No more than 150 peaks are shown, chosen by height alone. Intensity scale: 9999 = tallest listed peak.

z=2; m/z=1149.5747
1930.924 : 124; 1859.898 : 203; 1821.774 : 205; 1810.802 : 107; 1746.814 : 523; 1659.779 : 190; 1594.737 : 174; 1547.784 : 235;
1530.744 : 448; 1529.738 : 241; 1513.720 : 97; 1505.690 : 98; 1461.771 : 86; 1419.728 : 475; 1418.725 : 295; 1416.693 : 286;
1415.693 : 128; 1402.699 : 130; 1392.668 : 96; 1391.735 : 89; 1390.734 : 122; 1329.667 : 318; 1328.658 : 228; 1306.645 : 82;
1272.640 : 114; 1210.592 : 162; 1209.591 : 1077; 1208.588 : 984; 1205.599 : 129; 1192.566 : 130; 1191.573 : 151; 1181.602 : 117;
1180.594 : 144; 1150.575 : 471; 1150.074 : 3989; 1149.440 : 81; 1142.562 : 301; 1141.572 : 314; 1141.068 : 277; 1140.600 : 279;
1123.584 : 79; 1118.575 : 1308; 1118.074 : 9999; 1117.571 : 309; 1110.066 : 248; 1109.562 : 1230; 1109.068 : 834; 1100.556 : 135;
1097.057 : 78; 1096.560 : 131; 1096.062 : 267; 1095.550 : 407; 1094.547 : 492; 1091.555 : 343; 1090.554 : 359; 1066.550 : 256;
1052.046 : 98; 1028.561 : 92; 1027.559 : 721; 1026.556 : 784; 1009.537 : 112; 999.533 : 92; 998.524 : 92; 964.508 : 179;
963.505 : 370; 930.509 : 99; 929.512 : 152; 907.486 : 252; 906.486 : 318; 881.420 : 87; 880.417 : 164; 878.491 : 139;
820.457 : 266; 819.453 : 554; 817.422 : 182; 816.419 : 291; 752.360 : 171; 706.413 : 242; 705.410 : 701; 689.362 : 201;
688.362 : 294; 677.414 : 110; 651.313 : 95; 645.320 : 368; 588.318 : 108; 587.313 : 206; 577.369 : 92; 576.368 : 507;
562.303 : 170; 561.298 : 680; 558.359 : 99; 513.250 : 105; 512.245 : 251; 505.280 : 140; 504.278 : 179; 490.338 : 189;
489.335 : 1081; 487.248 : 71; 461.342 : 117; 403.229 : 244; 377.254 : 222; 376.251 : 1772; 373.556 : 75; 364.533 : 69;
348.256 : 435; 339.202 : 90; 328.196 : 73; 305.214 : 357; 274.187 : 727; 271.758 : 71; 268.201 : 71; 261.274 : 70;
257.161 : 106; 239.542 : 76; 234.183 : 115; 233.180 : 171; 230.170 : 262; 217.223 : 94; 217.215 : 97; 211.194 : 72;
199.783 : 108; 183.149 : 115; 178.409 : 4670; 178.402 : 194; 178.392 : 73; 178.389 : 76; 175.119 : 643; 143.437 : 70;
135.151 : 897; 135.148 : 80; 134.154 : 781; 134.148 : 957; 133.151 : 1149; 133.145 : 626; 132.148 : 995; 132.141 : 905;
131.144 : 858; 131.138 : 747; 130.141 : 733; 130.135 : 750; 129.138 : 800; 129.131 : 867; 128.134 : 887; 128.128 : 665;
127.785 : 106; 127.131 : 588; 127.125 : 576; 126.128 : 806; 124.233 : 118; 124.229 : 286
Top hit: [TMTpro]-ALSENSGMNPIQTM[Oxidation]TEVR
Match probability: 99%
Modified residues: a TMTpro tag on the N-terminus and oxidation on M14; Precursor error: +1.4 ppm; Explained intensity: 53%; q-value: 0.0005; Neutral mass: 2297.135 Da; Specificity: one end was not made by the enzyme
Ion assignments: tag reporter = 126.128; tag reporter = 127.125; tag reporter = 127.131; tag reporter = 128.128; tag reporter = 128.134; tag reporter = 129.131; tag reporter = 129.138; tag reporter = 130.135; tag reporter = 130.141; tag reporter = 131.138; tag reporter = 131.144; tag reporter = 132.141; tag reporter = 132.148; tag reporter = 133.145; tag reporter = 133.151; tag reporter = 134.148; tag reporter = 134.154; tag reporter = 135.148; tag reporter = 135.151; y1 = 175.119; y2-NH3 = 257.161; y2 = 274.187; whole tag = 305.214; int. PIQ = 339.202; a1 = 348.256; b1 = 376.251; b1 13C = 377.254; y3 = 403.229; a2 = 461.342; y4-NH3 = 487.248; b2 = 489.335; b2 13C = 490.338; y4 = 504.278; b3-H2O = 558.359; b3 = 576.368; b3 13C = 577.369; y5-CH4SO = 587.313; y5-CH4SO 13C = 588.318; y5 = 651.313; a4 = 677.414; y6-CH4SO = 688.362; y6-CH4SO 13C = 689.362; b4 = 705.410; b4 13C = 706.413; y6 = 752.360; y7-CH4SO = 816.419; y7-CH4SO 13C = 817.422; b5 = 819.453; b5 13C = 820.457; a6 = 878.491; y7 = 880.417; y7 13C = 881.420; b6 = 906.486; b6 13C = 907.486; b7 = 963.505; b7 13C = 964.508; y9-CH4SO = 1026.556; y9-CH4SO 13C = 1027.559; y9-CH4SO 13C2 = 1028.561; a8 = 1066.550; y9 = 1090.554; y9 13C = 1091.555; b8 = 1094.547; b8 13C = 1095.550; b8 13C2 = 1096.560; p-CH4SO++ = 1117.571; y10-CH4SO = 1140.600; p-NH3++ = 1141.068; p-NH3++ 13C = 1141.572; a9 = 1180.594; a9 13C = 1181.602; b9-NH3 = 1191.573; b9 = 1208.588; b9 13C = 1209.591; b9 13C2 = 1210.592; y12-CH4SO = 1328.658; y12-CH4SO 13C = 1329.667; a11 = 1390.734; a11 13C = 1391.735; y12 = 1392.668; y13-CH4SO = 1415.693; b11 = 1418.725; b11 13C = 1419.728; y14-CH4SO = 1529.738

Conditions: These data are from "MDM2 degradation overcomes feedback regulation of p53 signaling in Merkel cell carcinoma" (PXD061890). Source organism: Homo sapiens. Proteins were subjected to digestion with trypsin. MS2 spectra: HCD, acquired on Orbitrap Fusion Lumos.